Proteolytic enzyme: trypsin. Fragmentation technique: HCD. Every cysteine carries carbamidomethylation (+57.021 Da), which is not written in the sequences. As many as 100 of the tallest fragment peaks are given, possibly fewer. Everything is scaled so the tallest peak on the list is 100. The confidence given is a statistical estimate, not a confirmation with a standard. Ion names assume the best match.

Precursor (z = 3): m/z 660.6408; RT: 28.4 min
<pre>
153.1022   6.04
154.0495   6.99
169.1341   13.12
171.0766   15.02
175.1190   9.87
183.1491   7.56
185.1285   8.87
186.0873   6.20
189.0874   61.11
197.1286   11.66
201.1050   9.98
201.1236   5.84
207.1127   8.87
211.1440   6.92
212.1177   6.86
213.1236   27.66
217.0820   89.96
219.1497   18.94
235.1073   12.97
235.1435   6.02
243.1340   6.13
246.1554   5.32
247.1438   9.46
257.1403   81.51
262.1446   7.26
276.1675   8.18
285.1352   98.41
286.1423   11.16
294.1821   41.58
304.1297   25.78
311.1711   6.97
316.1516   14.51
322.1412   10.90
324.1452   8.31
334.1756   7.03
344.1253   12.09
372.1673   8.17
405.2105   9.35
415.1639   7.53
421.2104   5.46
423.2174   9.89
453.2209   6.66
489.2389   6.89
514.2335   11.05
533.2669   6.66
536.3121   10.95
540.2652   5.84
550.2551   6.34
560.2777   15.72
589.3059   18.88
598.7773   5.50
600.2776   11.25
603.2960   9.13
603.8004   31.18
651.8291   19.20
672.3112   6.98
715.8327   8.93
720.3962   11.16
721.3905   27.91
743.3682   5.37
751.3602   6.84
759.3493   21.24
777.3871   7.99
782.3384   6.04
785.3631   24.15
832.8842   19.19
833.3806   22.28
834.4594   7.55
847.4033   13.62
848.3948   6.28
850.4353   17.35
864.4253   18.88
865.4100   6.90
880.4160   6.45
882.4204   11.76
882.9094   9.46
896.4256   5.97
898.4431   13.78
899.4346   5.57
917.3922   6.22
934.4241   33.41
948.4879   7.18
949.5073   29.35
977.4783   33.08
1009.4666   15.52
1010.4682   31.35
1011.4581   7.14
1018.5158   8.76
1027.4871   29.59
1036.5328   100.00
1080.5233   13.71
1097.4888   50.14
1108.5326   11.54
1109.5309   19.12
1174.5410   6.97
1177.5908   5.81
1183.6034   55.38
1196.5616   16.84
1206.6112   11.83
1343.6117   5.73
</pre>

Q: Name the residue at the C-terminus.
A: Lysine [K].

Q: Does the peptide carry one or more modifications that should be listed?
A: No modification to report.

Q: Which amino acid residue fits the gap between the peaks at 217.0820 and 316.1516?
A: A residue mass of 99.0684, that of valine (V), matches the observed gap of 99.0696.

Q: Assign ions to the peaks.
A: 217.0820 = b2 | 189.0874 = a2 | 1097.4888 = y9 | 934.4241 = y8 | 304.1297 = int. FSS-H2O | 833.3806 = y14^2+i | 759.3493 = y13^2 | 832.8842 = y14^2 | 1196.5616 = y10 | 316.1516 = b3 | 847.4033 = y7 | 882.4204 = y15^2 | 322.1412 = int. FSS | 715.8327 = y12^2 | 262.1446 = y2 | 334.1756 = int. VFS | 672.3112 = y11^2 | 865.4100 = b8-H2O | 533.2669 = y4 | 550.2551 = b5 | 917.3922 = b16^2 | 1343.6117 = y11 | 598.7773 = y10^2 | 421.2104 = int. VFSS

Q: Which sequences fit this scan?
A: SEVFSSFVYSNAEDRDK, 99%
Likely co-fragmented peptide: HFSVEGQLEFK (2+, m/z 660.84): 285.1352 = b2 | 294.1821 = y2 | 372.1673 = b3 | 536.3121 = y4 | 600.2776 = b5 | 721.3905 = y6 | 785.3631 = b7 | 850.4353 = y7 | 898.4431 = b8 | 949.5073 = y8 | 1027.4871 = b9 | 1036.5328 = y9 | 1183.6034 = y10